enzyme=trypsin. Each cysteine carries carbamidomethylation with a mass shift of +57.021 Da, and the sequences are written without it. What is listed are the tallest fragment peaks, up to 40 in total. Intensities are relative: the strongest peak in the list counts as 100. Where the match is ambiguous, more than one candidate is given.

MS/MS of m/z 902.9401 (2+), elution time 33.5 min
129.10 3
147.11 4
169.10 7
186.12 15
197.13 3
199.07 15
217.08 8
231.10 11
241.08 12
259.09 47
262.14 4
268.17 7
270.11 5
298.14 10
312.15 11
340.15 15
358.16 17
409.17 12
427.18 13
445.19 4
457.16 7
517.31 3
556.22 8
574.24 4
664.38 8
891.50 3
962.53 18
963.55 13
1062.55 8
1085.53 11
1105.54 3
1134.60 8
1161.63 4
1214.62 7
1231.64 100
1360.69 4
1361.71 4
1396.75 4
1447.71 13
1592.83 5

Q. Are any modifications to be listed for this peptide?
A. Negative.

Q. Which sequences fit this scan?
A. EEVSEPGDANIFRVDK
Estimated confidence: near certain
Also possible: none

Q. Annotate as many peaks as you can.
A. 1231.64 [y11]; 259.09 [b2]; 962.53 [y8]; 358.16 [b3]; 340.15 [b3-H2O]; 199.07 [int SE-H2O]; 427.18 [b4-H2O]; 1447.71 [y13]; 241.08 [b2-H2O]; 231.10 [a2]; 556.22 [b5-H2O]; 1134.60 [y10]; 664.38 [y5]; 217.08 [int SE]; 1214.62 [y11-NH3]; 270.11 [int PGD]; 147.11 [y1]; 262.14 [y2]; 445.19 [b4]; 1360.69 [y12]; 574.24 [b5]; 891.50 [y7]; 129.10 [y1-H2O]; 517.31 [y4]

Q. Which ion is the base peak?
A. That's y11 at m/z 1231.64, in other words the last 11 residues (PGDANIFRVDK), charge 1+.